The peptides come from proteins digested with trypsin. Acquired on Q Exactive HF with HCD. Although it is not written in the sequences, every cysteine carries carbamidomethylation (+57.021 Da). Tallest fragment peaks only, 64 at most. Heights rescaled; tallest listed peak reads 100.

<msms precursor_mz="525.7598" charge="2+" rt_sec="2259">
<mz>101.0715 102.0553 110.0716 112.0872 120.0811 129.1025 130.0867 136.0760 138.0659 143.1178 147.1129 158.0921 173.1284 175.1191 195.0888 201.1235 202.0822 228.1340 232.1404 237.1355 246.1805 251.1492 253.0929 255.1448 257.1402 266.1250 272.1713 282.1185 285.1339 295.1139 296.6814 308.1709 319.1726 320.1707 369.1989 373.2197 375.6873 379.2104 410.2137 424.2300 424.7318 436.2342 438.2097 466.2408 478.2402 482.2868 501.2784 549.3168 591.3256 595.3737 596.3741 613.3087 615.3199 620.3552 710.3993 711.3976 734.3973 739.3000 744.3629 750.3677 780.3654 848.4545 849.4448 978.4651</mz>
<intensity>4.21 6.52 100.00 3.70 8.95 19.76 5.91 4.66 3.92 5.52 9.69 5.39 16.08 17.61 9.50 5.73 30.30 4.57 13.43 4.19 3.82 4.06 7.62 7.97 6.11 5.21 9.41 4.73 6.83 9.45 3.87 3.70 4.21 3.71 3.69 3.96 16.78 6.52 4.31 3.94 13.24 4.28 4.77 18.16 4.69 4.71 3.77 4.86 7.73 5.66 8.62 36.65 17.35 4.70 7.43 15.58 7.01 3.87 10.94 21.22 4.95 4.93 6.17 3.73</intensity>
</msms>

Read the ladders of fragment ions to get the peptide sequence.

Precursor m/z 525.7598 at 2+ works out to 1049.505 Da neutral mass.

y fragments, read from the C-terminus, starting with one water and one proton (19.018):
y1 175.1191: +156.1013 = R
y2 232.1404: +57.0213 = G
y3 319.1726: +87.0322 = S
y4 466.2408: +147.0682 = F
y5 613.3087: +147.0679 = F
y6 750.3677: +137.0590 = H
y7 849.4448: +99.0771 = V
From the final y ion to the full peptide (MH+): 201.07 = a gap (could be N + S, in either order)

b series (read from the N-terminus; start 1.007, a proton):
b2 202.0822: +201.0749 = a gap (could be N + S, in either order)
b4 438.2097: +236.1275 = a gap (could be H + V, in either order)

The steps fix <gap 201.0749>VHFFSGR, where a mass stands for residues that they leave open.

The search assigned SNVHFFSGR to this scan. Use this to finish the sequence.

The gap of 201.0749 is SN, calculated 201.075.
Whole peptide: calculated 1049.504 Da, measured 1049.505.

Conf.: near certain
What each peak is: 110.0716 [immonium H] | 112.0872 [immonium R-NH3] | 120.0811 [immonium F] | 158.0921 [y1-NH3] | 175.1191 [y1] | 202.0822 [b2] | 232.1404 [y2] | 237.1355 [int(VH)] | 257.1402 [int(HF-CO)] | 285.1339 [int(HF)] | 319.1726 [y3] | 375.6873 [y6++] | 410.2137 [a4] | 438.2097 [b4] | 466.2408 [y4] | 613.3087 [y5] | 750.3677 [y6] | 849.4448 [y7]